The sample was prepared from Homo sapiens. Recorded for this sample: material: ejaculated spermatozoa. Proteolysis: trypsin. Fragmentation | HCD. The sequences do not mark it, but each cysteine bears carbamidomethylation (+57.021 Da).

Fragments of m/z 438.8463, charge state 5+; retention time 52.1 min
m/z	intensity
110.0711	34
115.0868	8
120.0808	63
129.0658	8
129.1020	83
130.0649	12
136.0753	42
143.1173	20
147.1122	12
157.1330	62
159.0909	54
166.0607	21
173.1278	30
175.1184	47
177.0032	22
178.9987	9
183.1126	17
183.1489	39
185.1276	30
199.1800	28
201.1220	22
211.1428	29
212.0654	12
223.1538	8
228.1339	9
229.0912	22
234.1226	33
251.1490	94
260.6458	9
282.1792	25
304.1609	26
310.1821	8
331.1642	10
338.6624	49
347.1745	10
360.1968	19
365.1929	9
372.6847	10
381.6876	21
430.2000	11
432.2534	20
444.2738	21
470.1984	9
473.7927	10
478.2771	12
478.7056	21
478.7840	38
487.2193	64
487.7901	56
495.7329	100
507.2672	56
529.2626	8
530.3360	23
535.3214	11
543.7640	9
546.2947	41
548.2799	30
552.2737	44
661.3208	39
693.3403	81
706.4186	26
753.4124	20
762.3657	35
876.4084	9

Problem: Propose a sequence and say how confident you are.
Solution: LHGGLKPLASLLNNTDNKER, 99%

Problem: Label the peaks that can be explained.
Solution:
- y1, 175.1184
- y2, 304.1609
- y3, 432.2534
- y4, 546.2947
- y5, 661.3208
- y5²⁺, 331.1642
- y6, 762.3657
- y6²⁺, 381.6876
- y7, 876.4084
- y8²⁺, 495.7329
- y9²⁺, 552.2737
- b2, 251.1490
- b4, 365.1929
- b5, 478.2771
- b9²⁺, 444.2738
- b10²⁺, 487.7901
- y4-NH3, 529.2626
- y6-H2O²⁺, 372.6847
- y7-NH3²⁺, 430.2000
- y8-NH3²⁺, 487.2193
- y9-NH3²⁺, 543.7640
- b4-H2O, 347.1745
- b10-H2O²⁺, 478.7840
- b11-H2O²⁺, 535.3214
- a2, 223.1538
- internal-LA-CO, 157.1330
- internal-SL-CO, 173.1278
- internal-SL-H2O, 183.1126
- internal-PL-CO, 183.1489
- internal-LA, 185.1276
- internal-SL, 201.1220
- internal-PL, 211.1428
- internal-LN, 228.1339
- internal-NN, 229.0912
- internal-PLA, 282.1792
- imm. H, 110.0711

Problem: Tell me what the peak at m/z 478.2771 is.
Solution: At m/z 478.2771 the ion is b5, which denotes the first 5 residues (LHGGL), charge 1+.